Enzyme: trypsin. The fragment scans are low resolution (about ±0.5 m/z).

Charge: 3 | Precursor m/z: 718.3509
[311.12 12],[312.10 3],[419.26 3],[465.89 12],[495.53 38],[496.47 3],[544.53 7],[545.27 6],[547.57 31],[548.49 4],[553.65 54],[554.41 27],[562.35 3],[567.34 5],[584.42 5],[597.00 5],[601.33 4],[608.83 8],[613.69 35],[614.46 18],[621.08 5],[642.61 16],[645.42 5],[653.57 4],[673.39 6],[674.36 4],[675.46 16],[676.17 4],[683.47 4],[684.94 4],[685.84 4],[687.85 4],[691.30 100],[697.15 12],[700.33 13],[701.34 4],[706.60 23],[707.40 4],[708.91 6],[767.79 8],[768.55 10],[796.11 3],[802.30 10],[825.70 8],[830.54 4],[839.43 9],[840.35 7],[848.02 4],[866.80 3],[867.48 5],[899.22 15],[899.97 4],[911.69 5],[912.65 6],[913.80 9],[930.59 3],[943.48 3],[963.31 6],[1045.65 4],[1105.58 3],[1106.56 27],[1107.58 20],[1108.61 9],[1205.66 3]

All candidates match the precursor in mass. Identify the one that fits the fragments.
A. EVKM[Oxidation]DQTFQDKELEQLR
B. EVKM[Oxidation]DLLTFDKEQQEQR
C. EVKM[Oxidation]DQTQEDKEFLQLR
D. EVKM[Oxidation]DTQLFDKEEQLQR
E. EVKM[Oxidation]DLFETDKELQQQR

D, EVKM[Oxidation]DTQLFDKEEQLQR. Compare the matched b and y ions: 9 for A, 6 for B, 10 for C, 16 for D and 4 for E.

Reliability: 99%
Assigned peaks: 642.61 = y15³⁺; 675.46 = y16³⁺; 899.22 = y14²⁺; 465.89 = y7²⁺; 802.30 = y6; 825.70 = y13²⁺; 767.79 = y12²⁺; 673.39 = y5; 597.00 = y9²⁺; 601.33 = b5-H2O; 653.57 = y10²⁺; 1045.65 = y8; 943.48 = b8-H2O; 930.59 = y7